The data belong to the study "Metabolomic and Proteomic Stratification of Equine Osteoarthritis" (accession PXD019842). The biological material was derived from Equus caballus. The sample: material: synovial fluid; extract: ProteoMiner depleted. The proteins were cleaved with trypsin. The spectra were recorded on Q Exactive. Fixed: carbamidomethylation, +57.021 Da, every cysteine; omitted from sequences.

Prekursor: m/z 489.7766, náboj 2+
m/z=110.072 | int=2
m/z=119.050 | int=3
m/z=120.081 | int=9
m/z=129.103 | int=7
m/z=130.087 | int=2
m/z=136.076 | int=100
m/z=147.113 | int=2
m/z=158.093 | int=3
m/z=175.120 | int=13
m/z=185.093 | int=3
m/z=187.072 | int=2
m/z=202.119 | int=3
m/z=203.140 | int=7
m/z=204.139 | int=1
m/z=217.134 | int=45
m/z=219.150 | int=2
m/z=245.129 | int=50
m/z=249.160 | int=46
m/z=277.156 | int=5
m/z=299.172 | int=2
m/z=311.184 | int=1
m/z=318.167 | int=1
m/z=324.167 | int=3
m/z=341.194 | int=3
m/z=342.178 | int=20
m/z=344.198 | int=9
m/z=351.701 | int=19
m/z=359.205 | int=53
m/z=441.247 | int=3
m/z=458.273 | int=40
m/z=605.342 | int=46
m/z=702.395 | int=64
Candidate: YLPFVPSR - secure
PTMs: none; Theoretical neutral mass: 977.5335 Da; Share of listed intensity explained: 94%; Cleavages seen: 5 of 7; Measured neutral mass: 977.539 Da; Order not fixed by the main ion series: Y1-L2, P6-S7
Annotation:
* 136.076 = Imm-Y
* 702.395 = y6
* 359.205 = y3
* 245.129 = PF internal
* 605.342 = y5
* 249.160 = a2
* 217.134 = PF-CO internal
* 458.273 = y4
* 342.178 = y3-NH3
* 351.701 = y6(2+)
* 175.120 = y1
* 120.081 = Imm-F
* 344.198 = PFV internal
* 277.156 = b2
* 441.247 = y4-NH3
* 185.093 = PS internal
* 341.194 = y3-H2O
* 158.093 = y1-NH3